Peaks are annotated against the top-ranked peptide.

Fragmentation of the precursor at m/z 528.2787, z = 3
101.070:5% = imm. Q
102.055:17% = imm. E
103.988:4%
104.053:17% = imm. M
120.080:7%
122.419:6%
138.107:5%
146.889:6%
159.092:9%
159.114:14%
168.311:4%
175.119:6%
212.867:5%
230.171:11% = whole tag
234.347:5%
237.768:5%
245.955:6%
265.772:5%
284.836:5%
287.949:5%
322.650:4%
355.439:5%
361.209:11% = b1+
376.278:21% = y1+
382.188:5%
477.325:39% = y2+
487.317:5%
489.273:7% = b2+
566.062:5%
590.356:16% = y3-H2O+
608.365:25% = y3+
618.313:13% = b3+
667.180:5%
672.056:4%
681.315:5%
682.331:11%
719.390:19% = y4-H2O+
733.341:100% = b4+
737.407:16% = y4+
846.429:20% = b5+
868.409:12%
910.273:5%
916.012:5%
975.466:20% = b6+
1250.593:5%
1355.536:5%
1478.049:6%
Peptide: [TMT6plex]-MQEDIEMTK[TMT6plex] - 0.99
Modified residues: a TMT 6/10/11-plex tag on the N-terminus and a TMT 6/10/11-plex tag on K9
Elemental formula: C61[13C]8H117N13[15N]2O22S2
Monoisotopic mass: 1581.8148 Da
Matched intensity: 66%
Precursor neutral mass: 1581.814 Da
Order taken from the database: none

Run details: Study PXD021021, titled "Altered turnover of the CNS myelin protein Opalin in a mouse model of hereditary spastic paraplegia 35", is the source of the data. In terms of species, the sample is from Mus musculus. Experimental condition: material: brain myelin; mixed conditions: wild type and FA2H knockout at 6, 13 and 17 months. Proteolysis was carried out with trypsin. Instrument used: LTQ Orbitrap Velos. Charge deconvolution was applied to those fragments whose charge was readable.